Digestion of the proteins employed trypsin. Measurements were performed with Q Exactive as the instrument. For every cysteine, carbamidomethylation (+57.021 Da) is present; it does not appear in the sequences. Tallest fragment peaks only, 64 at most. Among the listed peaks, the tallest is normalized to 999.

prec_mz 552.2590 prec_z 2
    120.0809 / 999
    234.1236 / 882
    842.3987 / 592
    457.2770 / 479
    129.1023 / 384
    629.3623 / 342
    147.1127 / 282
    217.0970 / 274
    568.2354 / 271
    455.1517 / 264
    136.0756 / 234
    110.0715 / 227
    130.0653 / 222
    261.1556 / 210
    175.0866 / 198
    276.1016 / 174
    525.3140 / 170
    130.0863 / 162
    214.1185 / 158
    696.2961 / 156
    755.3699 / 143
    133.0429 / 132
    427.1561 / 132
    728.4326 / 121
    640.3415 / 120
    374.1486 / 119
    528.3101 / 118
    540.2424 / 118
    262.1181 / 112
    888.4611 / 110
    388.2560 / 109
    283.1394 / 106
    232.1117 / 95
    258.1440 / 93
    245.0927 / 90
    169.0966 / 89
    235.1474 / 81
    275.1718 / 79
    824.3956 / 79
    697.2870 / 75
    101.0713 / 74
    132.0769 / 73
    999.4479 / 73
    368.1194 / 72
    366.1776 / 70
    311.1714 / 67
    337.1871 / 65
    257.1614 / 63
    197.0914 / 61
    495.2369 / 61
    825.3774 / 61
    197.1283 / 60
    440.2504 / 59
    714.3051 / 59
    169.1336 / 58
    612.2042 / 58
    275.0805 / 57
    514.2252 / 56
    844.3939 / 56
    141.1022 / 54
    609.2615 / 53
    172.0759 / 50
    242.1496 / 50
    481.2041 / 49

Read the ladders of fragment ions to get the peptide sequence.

Precursor (2+) at m/z 552.2590: neutral mass 1102.503 Da.

y-ion series, C-terminus onward, starting at 19.018 (water plus a proton):
y1 147.1127: +128.0949 = K
y2 275.1718: +128.0591 = Q
y3 388.2560: +113.0842 = L/I
y4 525.3140: +137.0580 = H
y5 640.3415: +115.0275 = D
y6 755.3699: +115.0284 = D
y7 842.3987: +87.0288 = S
Delta (MH+ - last y): 261.11 = a gap that could be F + N

Together the steps give (261.11 Da)SDDHLQK, with each open stretch written as its mass. L is written for L/I.

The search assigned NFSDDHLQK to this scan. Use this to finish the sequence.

NF weighs 261.111, for the gap of 261.11.
Calculated mass 1102.504 Da; observed 1102.503 Da.

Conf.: 99%
Assigned peaks: {"147.1127": "y1+ +K", "275.1718": "y2+ +Q", "388.2560": "y3+ +L", "525.3140": "y4+ +H", "640.3415": "y5+ +D", "755.3699": "y6+ +D", "842.3987": "y7+ +S", "495.2369": "y8++ +F", "262.1181": "b2+ +NF", "129.1023": "y1-H2O+", "130.0863": "y1-NH3+", "257.1614": "y2-H2O+", "258.1440": "y2-NH3+", "824.3956": "y7-H2O+", "825.3774": "y7-NH3+", "245.0927": "b2-NH3+", "234.1236": "a2+", "242.1496": "int LQ", "366.1776": "int DHL", "368.1194": "int DDH", "455.1517": "int SDDH", "481.2041": "int DDHL", "101.0713": "Imm-Q", "110.0715": "Imm-H", "120.0809": "Imm-F"}